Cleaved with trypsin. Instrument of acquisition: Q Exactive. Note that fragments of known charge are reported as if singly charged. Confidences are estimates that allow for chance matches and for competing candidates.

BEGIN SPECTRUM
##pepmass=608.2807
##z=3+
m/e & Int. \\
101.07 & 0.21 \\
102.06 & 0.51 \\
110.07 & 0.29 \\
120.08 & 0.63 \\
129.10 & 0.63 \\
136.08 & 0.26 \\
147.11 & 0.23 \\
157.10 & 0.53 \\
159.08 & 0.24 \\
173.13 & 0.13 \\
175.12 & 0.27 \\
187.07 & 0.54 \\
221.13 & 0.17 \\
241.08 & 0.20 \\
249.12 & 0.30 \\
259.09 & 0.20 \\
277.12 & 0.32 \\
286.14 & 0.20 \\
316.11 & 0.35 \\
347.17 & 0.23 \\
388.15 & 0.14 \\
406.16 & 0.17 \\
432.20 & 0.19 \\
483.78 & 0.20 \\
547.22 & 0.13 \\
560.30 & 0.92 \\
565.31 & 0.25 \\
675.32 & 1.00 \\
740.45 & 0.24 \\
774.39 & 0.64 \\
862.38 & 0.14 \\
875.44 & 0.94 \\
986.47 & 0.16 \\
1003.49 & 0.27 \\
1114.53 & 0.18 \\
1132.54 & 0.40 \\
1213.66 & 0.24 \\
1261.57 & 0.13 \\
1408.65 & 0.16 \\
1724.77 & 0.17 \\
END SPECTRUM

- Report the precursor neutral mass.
  Computed: 1821.820 Da. Method: (m/z − 1.00728) × 3.

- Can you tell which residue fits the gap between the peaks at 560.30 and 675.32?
  gap=115.02; residue=aspartate (D); residue mass=115.03

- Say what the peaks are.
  {"147.11": "y1 +K", "347.17": "y3 +PC", "560.30": "y5 +GR", "675.32": "y6 +D", "774.39": "y7 +V", "875.44": "y8 +T", "1003.49": "y9 +Q", "1132.54": "y10 +E", "1408.65": "y12 +FE", "862.38": "y15^2 +GEE", "157.10": "b2 +VG", "286.14": "b3 +E", "986.47": "y9-17", "1114.53": "y10-18", "129.10": "a2", "159.08": "int. GE-28", "187.07": "int. GE", "249.12": "int. EF-28", "277.12": "int. EF", "316.11": "int. GEE", "388.15": "int. EEF-18", "406.16": "int. EEF", "101.07": "imm Q", "102.06": "imm E", "120.08": "imm F"}

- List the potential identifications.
  VGEEFEEQTVDGRPCK
Assignment confidence: confident

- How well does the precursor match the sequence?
  The calculated m/z equals 608.2807; accordingly, the error equals 0.0 ppm.